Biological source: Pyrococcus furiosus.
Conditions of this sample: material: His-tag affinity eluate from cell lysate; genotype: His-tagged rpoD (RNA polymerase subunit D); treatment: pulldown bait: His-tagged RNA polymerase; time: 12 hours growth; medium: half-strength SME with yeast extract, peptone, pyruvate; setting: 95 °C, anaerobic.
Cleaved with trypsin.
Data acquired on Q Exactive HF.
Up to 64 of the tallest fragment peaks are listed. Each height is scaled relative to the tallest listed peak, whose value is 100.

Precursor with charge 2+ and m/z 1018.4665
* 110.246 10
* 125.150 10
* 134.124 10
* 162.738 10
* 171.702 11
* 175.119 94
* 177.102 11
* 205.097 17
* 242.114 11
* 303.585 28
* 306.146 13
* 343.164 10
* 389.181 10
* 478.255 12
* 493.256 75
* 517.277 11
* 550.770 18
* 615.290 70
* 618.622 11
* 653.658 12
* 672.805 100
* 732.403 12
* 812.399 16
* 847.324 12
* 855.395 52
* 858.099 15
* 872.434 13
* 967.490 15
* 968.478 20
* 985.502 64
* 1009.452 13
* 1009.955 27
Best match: GFTTGIDDEDLPEEARDR
Estimated confidence: high, 99%
Alternative assignments: none in contention
Modified residues: none
Formula: C84H130N24O35
Mass error: +2.7 ppm
Precursor neutral mass: 2034.918 Da
Order not shown by the fragments: G1-F2, T4-D7, P12-E14, A15-D17
What each peak is: 672.805: y11^2, 175.119: y1, 615.290: y10^2, 985.502: y8, 855.395: y7-17, 1009.955: precursor-17^2, 968.478: y8-17, 550.770: y9^2, 205.097: b2, 967.490: y8-18, 872.434: y7, 1009.452: precursor-18^2, 306.146: b3, 177.102: a2, 517.277: y4, 389.181: b4-18